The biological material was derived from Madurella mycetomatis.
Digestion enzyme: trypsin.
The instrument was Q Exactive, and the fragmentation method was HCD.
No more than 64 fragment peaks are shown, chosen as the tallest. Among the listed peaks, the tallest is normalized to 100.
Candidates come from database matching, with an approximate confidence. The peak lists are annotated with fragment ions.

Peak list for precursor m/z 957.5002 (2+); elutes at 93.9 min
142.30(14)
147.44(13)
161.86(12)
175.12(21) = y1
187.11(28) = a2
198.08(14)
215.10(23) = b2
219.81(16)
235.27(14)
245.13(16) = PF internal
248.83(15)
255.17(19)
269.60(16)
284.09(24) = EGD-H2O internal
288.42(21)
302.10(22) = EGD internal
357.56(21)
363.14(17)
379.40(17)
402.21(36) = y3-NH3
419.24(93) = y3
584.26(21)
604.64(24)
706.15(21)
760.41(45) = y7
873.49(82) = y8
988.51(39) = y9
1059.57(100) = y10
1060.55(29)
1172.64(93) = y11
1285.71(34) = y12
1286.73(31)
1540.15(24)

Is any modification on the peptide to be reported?
No modification to report.

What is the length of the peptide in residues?
The peptide has 18 residues.

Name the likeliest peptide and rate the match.
DVEGDLLLADIGQGVPFR 0.99

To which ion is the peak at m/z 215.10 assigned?
The annotation at m/z 215.10 is b2, which stands for the first 2 residues (DV), charge 1+.

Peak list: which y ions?
y1, y3, y7, y8, y9, y10, y11 and y12.

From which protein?
18S rRNA (Guanine(1575)-N(7))-methyltransferase (MMYC01_208190, A0A175VU51), residues 95 to 112.